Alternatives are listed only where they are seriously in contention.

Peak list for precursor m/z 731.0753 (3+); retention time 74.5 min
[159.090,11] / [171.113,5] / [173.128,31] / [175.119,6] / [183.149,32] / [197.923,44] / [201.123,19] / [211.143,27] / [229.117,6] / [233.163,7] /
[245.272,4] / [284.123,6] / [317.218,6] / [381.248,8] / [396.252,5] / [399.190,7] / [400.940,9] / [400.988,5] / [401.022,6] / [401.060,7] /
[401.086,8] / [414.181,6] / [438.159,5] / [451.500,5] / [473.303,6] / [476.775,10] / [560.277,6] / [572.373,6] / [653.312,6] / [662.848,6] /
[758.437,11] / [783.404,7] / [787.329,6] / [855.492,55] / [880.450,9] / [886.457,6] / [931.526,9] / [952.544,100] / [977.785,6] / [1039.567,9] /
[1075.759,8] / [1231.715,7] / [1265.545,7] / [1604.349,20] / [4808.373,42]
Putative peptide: SIPIIGLGTWNSPPGEVGVAVK (prob. 0.90)
Modifications: none; Chemical formula: C101H163N25O29; Theoretical neutral mass: 2190.2049 Da; Share of listed intensity explained: 56%; Backbone bonds with an ion: 8 of 21; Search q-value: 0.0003; Species: Schistosoma mansoni; Observed mass: 2190.204 Da; Residues the ladder does not order: S1-I2, P3-N11, G15-E16, G18-V19, A20-K22
Matched peaks: imm W at 159.090, IG internal at 171.113, a2 at 173.128, IP-CO internal at 183.149, b2 at 201.123, IP internal at 211.143, EV internal at 229.117, PGE internal at 284.123, y3 at 317.218, PIIG internal at 381.248, y5 at 473.303, y10^2 at 476.775, y6 at 572.373, y8 at 758.437, y9 at 855.492, y10 at 952.544, y11 at 1039.567

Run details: The origin of the sample is Schistosoma mansoni. Conditions of this sample: material: esophageal fragment of adult worm; time: adult, 45 days after mouse infection. The peptides result from digestion with trypsin. Analysis was carried out on Q Exactive HF.